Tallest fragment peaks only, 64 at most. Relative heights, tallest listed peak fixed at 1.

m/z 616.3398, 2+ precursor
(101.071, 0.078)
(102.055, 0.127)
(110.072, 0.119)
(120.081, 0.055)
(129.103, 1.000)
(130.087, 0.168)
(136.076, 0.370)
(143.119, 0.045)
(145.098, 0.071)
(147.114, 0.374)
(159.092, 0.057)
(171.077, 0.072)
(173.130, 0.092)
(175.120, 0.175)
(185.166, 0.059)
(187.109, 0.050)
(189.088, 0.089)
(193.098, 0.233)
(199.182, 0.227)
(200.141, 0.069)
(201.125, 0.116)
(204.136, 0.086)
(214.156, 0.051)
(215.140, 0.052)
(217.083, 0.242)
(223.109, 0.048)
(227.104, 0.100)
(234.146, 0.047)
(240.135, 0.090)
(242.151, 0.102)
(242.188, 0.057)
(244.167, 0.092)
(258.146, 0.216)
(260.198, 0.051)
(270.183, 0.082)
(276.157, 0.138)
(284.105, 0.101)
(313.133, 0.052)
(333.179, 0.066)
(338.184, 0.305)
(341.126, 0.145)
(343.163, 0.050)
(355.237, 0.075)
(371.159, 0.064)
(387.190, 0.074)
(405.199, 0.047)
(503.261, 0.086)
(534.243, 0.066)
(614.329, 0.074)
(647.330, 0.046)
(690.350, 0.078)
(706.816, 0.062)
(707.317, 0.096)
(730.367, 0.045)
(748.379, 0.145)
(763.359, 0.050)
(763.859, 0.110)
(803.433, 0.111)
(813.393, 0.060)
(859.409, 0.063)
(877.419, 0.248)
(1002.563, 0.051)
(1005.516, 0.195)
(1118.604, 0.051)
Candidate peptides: {"LLKETLEEEK": "firm, 99%"}
Modified residues: none
Chemical formula: C54H94N12O20
Monoisotopic mass: 1230.6707 Da
Mass error: -4.6 ppm
Cleavages seen: 9 of 9
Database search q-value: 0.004
Stretches of unproven order: none
Fragment assignments:
- y1, 147.114
- y2, 276.157
- y3, 405.199
- y4, 534.243
- y5, 647.330
- y6, 748.379
- y7, 877.419
- y8, 1005.516
- y8 2+, 503.261
- y9, 1118.604
- y1-H2O, 129.103
- y1-NH3, 130.087
- y2-H2O, 258.146
- y3-H2O, 387.190
- y6-H2O, 730.367
- y7-H2O, 859.409
- a2, 199.182
- immonium E, 102.055

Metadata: Re-analysis of ten public label-free fecal metaproteomics datasets from healthy adults across several countries, aiming to define core and variable gut microbial functions and taxon contributions to metabolic pathways. Results are rank-based or averaged across datasets because preparation and analytical methods differ. Enzymatic digestion was performed using trypsin. Mass spectrometer orbitrap, fragmentation HCD.